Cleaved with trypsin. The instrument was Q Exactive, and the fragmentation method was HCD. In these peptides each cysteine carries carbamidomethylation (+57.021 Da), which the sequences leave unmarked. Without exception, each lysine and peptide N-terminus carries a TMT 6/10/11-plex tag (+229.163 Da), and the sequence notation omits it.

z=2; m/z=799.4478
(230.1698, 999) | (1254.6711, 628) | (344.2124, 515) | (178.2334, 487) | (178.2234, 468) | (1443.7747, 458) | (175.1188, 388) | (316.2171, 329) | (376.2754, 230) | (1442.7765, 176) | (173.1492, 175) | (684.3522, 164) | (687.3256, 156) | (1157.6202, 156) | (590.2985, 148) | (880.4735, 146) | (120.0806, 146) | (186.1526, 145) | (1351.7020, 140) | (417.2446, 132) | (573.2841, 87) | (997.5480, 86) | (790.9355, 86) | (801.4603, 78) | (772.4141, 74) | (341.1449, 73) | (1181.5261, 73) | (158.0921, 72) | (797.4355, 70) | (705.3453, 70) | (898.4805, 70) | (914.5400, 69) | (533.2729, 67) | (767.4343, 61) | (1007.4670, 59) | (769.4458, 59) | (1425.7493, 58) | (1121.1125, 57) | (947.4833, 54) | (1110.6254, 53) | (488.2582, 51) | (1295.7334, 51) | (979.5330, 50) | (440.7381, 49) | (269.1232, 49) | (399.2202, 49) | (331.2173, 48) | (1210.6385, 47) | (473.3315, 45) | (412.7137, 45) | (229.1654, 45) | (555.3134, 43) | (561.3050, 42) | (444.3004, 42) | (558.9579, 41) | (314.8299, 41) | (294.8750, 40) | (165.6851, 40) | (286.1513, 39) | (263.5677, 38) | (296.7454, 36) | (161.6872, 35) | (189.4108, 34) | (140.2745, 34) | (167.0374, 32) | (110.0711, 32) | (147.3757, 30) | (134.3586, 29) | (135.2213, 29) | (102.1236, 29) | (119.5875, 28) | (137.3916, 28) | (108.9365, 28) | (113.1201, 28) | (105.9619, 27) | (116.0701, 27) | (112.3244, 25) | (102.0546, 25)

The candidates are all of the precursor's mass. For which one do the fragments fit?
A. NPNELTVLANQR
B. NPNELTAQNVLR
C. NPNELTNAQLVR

(A)

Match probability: 99%
Peak assignments: {"102.0546": "E immonium", "158.0921": "y1-NH3", "175.1188": "y1", "230.1698": "cleaved tag", "286.1513": "y2-NH3", "316.2171": "a1", "341.1449": "internal PNE", "344.2124": "b1", "488.2582": "y4", "555.3134": "b3", "684.3522": "b4", "790.9355": "parent-NH3++", "797.4355": "b5", "801.4603": "y7", "880.4735": "b6-H2O", "898.4805": "b6", "914.5400": "y8", "979.5330": "b7-H2O", "997.5480": "b7", "1110.6254": "b8", "1157.6202": "y10", "1254.6711": "y11", "1295.7334": "b10"}